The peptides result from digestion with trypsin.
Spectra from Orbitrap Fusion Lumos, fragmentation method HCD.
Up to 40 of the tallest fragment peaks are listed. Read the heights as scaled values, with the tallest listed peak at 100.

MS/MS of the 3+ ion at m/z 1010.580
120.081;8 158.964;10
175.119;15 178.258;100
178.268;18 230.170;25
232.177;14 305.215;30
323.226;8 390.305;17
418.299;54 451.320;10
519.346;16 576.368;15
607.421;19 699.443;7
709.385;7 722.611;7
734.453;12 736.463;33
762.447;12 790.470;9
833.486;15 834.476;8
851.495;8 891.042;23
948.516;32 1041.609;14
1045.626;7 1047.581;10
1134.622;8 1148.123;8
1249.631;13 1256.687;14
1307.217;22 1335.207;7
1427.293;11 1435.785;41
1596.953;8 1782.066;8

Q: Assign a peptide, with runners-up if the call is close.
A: (+304.21)-LTGWADVSDALAELK(+304.21)DEK(+304.21)R (confident, 99%)

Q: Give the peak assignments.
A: 175.119 y(1) | 305.215 tag ion | 390.305 a(1) | 418.299 b(1) | 519.346 b(2) | 576.368 b(3) | 607.421 y(2) | 734.453 a(4) | 736.463 y(3) | 762.447 b(4) | 790.470 y(8)-NH3²⁺ | 833.486 b(5) | 851.495 y(4) | 891.042 y(10)²⁺ | 948.516 b(6) | 1041.609 y(13)²⁺ | 1047.581 b(7) | 1134.622 b(8) | 1249.631 b(9) | 1596.953 y(8)